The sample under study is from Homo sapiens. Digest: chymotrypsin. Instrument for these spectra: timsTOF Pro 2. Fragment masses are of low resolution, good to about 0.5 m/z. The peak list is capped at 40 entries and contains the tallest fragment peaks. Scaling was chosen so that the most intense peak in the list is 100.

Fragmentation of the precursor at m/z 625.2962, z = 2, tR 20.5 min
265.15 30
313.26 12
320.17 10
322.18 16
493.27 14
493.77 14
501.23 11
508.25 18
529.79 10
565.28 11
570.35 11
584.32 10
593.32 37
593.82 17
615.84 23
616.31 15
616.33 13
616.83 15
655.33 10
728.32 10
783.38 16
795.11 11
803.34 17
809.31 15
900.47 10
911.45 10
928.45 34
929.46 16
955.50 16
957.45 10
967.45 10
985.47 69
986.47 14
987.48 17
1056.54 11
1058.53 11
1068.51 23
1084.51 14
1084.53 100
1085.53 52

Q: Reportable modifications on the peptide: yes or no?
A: Yes, the peptide is modified: oxidation on M2.

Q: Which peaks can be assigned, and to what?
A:
- 265.15: y2
- 322.18: b3
- 493.27: b9(2+)
- 508.25: y4
- 565.28: y5
- 616.31: precursor-H2O(2+)
- 911.45: y8-NH3
- 928.45: y8
- 929.46: y8+i
- 957.45: a9
- 967.45: b9-H2O
- 985.47: b9
- 986.47: b9+i
- 1056.54: a10
- 1084.53: b10
- 1085.53: b10+i

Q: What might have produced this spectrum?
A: SM(+15.99)SLHLGNEVF
Confidence: 0.90